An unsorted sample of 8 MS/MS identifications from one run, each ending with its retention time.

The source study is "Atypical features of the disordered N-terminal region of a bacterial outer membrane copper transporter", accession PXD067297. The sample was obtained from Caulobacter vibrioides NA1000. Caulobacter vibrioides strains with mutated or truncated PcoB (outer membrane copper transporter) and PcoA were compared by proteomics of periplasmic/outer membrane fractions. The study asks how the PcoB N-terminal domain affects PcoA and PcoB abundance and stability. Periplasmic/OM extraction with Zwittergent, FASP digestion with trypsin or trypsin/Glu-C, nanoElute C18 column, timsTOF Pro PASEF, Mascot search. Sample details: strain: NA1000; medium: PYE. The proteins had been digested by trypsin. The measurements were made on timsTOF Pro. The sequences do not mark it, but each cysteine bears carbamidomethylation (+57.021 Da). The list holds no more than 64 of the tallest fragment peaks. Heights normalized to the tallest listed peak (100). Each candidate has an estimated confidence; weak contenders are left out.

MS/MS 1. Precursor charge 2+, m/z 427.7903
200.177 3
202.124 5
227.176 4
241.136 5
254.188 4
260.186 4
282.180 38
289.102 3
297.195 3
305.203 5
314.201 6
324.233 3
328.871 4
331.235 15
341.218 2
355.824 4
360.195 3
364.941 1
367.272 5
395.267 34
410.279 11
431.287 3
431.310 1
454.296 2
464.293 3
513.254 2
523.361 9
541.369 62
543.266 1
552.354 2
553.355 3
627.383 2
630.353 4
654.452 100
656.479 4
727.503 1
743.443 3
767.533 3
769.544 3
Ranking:
  SLLLPALK: 95%
Fragment annotation: y3 at 331.24 | y5 at 541.37 | y6 at 654.45 | y7 at 767.53 | b3 at 314.20 | internal LL at 227.18 | internal LPA at 282.18
RT (min): 42.9

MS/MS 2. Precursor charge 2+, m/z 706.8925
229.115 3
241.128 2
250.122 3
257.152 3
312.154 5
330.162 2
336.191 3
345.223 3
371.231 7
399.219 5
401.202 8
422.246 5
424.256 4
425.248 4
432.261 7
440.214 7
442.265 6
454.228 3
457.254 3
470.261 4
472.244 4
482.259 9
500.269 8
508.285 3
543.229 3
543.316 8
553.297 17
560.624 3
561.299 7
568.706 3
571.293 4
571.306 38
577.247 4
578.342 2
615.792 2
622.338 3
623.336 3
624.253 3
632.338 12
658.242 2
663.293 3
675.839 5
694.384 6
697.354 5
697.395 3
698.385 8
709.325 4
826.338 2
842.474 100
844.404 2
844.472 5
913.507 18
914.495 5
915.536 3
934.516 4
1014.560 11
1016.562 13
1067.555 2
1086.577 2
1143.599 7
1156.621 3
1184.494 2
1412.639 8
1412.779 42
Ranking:
  LGVETAPLAESLGR: 99%
Fragment annotation: y3 at 345.22 | y4 at 432.26 | y5 at 561.30 | y6 at 632.34 | y8 at 842.47 | y9 at 913.51 | y9^2 at 457.25 | y10 at 1014.56 | y11 at 1143.60 | b4 at 399.22 | b5 at 500.27 | b6 at 571.31 | b5-H2O at 482.26 | b6-H2O at 553.30 | a4 at 371.23 | a6 at 543.32 | p-NH3^2 at 698.39 | p at 1412.78 | internal VETA at 401.20
RT (min): 38.4

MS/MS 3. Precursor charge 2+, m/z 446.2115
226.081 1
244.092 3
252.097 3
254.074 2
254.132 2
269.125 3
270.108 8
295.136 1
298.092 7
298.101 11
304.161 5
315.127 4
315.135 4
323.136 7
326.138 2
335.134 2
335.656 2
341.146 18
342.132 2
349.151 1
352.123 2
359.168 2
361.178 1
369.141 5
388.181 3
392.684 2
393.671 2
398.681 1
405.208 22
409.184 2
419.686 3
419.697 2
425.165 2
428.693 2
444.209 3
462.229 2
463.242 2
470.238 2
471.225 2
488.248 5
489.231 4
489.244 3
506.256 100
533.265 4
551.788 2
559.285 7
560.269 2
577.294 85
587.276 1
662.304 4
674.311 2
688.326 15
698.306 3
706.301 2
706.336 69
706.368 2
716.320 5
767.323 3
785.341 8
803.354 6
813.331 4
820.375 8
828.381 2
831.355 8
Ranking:
  ANEATTER: 99%
Fragment annotation: y2 at 304.16 | y3 at 405.21 | y4 at 506.26 | y5 at 577.29 | y6 at 706.34 | y7 at 820.38 | b3 at 315.13 | y3-NH3 at 388.18 | y4-H2O at 488.25 | y4-NH3 at 489.23 | y5-H2O at 559.29 | y5-NH3 at 560.27 | y6-H2O at 688.33 | y7-NH3 at 803.35 | b3-NH3 at 298.10 | b4-NH3 at 369.14 | internal NE-H2O at 226.08 | internal NE at 244.09
RT (min): 6.0

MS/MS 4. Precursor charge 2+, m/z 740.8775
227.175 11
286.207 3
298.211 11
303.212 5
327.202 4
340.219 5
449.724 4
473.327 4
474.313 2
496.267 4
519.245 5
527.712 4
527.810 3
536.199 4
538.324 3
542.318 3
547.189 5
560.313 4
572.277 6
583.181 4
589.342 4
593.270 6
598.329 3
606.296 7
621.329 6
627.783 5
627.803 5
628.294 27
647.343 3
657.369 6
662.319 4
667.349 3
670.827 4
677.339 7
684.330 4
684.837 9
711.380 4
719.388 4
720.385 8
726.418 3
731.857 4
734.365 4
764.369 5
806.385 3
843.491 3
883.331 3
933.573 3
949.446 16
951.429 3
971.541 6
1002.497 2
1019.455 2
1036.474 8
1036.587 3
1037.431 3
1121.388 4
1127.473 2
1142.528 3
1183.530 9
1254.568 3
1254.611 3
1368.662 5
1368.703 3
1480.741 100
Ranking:
  LIAFSDDMDGLRK: 99%
Fragment annotation: y2 at 303.21 | y4 at 473.33 | y6 at 719.39 | y8 at 949.45 | y9 at 1036.47 | y10 at 1183.53 | y11 at 1254.57 | y11^2 at 627.78 | y12^2 at 684.33 | b2 at 227.18 | b3 at 298.21 | b6 at 647.34 | y9-NH3 at 1019.46 | p-H2O^2 at 731.86 | p at 1480.74
RT (min): 35.9

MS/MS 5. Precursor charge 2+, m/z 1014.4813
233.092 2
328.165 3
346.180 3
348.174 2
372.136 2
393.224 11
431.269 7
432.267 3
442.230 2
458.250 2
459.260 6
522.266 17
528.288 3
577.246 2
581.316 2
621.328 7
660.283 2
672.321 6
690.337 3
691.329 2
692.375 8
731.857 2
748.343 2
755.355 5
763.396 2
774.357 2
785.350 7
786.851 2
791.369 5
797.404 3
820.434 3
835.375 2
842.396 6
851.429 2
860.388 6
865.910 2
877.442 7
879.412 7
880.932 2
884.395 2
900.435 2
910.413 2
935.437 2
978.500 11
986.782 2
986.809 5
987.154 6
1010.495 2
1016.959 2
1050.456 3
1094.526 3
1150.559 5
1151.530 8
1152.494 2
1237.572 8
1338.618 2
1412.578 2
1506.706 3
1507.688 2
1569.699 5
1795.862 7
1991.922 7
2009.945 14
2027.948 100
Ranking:
  MTIICATSGDTGGAAVEAFR: 99%
Fragment annotation: y3 at 393.22 | y4 at 522.27 | y5 at 621.33 | y6 at 692.38 | y7 at 763.40 | y8 at 820.43 | y9 at 877.44 | y10 at 978.50 | y12 at 1150.56 | y13 at 1237.57 | y14 at 1338.62 | y16 at 1569.70 | y16^2 at 785.35 | y18 at 1795.86 | b2 at 233.09 | b3 at 346.18 | b4 at 459.26 | b6 at 690.34 | b7 at 791.37 | b9 at 935.44 | b10 at 1050.46 | b16 at 1506.71 | b3-H2O at 328.17 | b6-H2O at 672.32 | b8-H2O at 860.39 | a4 at 431.27 | p at 2027.95
RT (min): 40.4

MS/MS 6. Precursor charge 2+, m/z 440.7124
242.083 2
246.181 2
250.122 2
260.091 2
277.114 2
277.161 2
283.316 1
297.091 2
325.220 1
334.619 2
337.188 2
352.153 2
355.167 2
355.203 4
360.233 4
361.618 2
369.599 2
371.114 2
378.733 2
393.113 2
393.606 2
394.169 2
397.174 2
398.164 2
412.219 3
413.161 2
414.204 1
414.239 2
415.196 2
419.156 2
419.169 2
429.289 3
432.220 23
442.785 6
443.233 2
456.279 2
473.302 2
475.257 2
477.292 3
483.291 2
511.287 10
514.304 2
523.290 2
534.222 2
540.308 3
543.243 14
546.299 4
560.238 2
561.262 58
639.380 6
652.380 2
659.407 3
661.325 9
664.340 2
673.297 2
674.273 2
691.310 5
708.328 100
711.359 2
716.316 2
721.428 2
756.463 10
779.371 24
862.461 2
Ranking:
  TAFEQER: 99%
Fragment annotation: y3 at 432.22 | y4 at 561.26 | y5 at 708.33 | y6 at 779.37 | y3-H2O at 414.20 | y3-NH3 at 415.20 | y4-H2O at 543.24 | y5-NH3 at 691.31 | b5-NH3 at 560.24 | internal FEQE at 534.22
RT (min): 12.3

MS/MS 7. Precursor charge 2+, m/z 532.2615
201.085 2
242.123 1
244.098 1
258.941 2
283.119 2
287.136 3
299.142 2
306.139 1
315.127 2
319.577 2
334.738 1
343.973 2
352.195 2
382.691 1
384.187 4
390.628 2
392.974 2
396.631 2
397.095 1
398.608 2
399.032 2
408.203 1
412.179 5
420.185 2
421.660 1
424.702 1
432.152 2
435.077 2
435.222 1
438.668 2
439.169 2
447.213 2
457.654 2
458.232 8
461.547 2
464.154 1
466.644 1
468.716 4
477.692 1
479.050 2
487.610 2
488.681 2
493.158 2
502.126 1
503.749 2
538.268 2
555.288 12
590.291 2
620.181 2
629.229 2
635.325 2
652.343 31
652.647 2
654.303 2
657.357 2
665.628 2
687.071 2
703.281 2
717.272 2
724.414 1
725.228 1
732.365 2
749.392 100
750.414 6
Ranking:
  GGAEPPPPEGR: 99%
Fragment annotation: y4 at 458.23 | y5 at 555.29 | y6 at 652.34 | y7 at 749.39 | y10^2 at 503.75 | b4 at 315.13 | b5 at 412.18 | y5-NH3 at 538.27 | y6-NH3 at 635.33 | y7-NH3 at 732.37 | a4 at 287.14 | a5 at 384.19 | internal AE at 201.09
RT (min): 11.4

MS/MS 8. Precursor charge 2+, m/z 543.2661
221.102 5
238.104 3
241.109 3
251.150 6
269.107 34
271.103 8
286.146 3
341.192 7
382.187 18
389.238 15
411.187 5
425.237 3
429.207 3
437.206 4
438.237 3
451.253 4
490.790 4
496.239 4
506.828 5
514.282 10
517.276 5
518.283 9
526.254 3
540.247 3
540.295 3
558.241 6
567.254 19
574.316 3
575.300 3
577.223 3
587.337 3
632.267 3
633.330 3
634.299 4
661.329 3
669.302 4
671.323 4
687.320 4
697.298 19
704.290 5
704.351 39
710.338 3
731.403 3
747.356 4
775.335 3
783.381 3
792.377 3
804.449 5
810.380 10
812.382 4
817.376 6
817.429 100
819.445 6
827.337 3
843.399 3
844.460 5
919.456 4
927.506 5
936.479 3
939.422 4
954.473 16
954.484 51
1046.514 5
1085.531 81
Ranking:
  MHLADELEK: 99%
Fragment annotation: y3 at 389.24 | y4 at 518.28 | y6 at 704.35 | y7 at 817.43 | y8 at 954.48 | b2 at 269.11 | b3 at 382.19 | b6 at 697.30 | b7 at 810.38 | b8 at 939.42 | y6-NH3 at 687.32 | y8-H2O at 936.48 | b7-H2O at 792.38 | a2 at 241.11 | a6 at 669.30 | p at 1085.53 | internal HL at 251.15
RT (min): 23.3